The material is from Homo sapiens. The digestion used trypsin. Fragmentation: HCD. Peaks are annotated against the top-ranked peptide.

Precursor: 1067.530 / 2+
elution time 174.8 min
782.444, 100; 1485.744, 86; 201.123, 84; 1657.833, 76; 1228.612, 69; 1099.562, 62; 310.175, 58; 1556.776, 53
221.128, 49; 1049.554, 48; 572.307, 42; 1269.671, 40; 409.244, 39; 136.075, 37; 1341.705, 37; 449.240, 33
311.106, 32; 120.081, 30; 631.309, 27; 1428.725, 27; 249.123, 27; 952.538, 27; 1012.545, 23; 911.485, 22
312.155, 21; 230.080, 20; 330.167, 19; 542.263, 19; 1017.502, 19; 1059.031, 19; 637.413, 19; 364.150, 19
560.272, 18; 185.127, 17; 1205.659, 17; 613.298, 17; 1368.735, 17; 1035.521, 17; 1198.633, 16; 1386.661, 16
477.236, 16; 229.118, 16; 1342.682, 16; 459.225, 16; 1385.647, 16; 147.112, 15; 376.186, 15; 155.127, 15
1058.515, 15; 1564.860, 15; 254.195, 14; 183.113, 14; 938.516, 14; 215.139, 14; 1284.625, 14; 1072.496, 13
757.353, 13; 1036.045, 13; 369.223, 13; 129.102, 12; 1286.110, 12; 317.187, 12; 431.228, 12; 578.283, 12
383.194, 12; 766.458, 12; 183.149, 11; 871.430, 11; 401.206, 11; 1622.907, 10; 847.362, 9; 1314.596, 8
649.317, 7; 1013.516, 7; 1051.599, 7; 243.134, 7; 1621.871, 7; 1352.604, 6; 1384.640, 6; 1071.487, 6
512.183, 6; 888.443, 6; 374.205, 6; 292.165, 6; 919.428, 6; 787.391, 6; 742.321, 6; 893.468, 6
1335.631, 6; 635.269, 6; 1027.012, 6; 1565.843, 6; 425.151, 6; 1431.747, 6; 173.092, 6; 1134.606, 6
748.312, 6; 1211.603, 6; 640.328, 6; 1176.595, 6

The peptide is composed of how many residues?
19 residues in total.

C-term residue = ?
The residue is lysine (K).

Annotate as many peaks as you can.
- immonium F, 120.081
- y1-H2O+, 129.102
- immonium Y, 136.075
- y1+, 147.112
- TA internal, 173.092
- SL-H2O internal, 183.113
- SL internal, 201.123
- LT internal, 215.139
- a2+, 221.128
- N[Deamidated]L internal, 229.118
- LE internal, 243.134
- b2+, 249.123
- y2-H2O+, 292.165
- y2+, 310.175
- N[Deamidated]LT-H2O internal, 312.155
- N[Deamidated]LT internal, 330.167
- b3+, 364.150
- PIY internal, 374.205
- FN[Deamidated]L internal, 376.186
- y3+, 409.244
- a4+, 449.240
- b4-H2O+, 459.225
- b4+, 477.236
- b5-H2O+, 560.272
- y4+, 572.307
- b5+, 578.283
- b6-H2O+, 631.309
- b6+, 649.317
- y6+, 782.444
- b9-H2O+, 888.443
- y7-H2O+, 893.468
- y7+, 911.485
- y8+, 1012.545
- p-H2O++, 1058.515
- p-NH3++, 1059.031
- y9+, 1099.562
- y10+, 1228.612
- y11+, 1341.705
- y12+, 1428.725
- y13+, 1485.744
- y14+, 1556.776
- y15+, 1657.833

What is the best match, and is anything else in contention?
TFN[Deamidated]LTAGSLESTEPIYVYK
Confidence: 0.99

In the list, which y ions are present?
y1, y2, y3, y4, y6, y7, y8, y9, y10, y11, y12, y13, y14 and y15.

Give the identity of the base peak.
The annotation at m/z 782.444 is y6+, which stands for the last 6 residues (PIYVYK), charge 1+.

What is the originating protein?
Pyridoxal-dependent decarboxylase domain-containing protein 1 (PDXDC1, Q6P996), residues 662 to 680.

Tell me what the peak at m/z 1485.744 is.
m/z 1485.744, ion y13+, the last 13 residues (GSLESTEPIYVYK), charge 1+.